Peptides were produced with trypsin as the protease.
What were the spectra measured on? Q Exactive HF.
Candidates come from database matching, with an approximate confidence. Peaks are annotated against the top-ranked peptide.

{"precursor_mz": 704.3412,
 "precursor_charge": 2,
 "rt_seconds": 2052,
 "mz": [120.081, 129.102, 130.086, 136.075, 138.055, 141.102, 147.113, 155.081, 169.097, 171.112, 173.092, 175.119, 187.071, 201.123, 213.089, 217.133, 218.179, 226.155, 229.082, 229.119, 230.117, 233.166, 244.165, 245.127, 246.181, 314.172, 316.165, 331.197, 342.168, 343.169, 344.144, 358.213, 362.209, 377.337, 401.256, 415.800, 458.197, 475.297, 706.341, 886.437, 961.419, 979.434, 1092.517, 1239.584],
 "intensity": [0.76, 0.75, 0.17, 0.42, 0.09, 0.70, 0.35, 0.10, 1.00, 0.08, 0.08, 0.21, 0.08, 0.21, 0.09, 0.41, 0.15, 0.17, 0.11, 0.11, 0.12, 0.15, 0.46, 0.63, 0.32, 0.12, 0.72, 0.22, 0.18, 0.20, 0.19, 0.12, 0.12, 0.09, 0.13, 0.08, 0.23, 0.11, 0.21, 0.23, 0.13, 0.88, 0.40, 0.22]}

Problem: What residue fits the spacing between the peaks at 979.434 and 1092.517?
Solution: Taking the difference yields 113.083, in agreement with leucine or isoleucine (L/I), residue mass 113.084.

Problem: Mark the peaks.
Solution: 147.113 [y1+], 244.165 [y2+], 331.197 [y3+], 706.341 [y7+], 979.434 [y10+], 1092.517 [y11+], 1239.584 [y12+], 169.097 [b2+], 316.165 [b3+], 129.102 [y1-H2O+], 130.086 [y1-NH3+], 226.155 [y2-H2O+], 314.172 [y3-NH3+], 961.419 [y10-H2O+], 141.102 [a2+], 171.112 [int. LG], 217.133 [int. PF-CO], 245.127 [int. PF], 358.213 [int. PFL], 120.081 [immonium F]

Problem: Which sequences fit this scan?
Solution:
1. APFLGSESSSNSPK | 0.99

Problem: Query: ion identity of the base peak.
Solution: The ion observed at m/z 169.097 is b2+. It represents the first 2 residues (AP), charge 1+.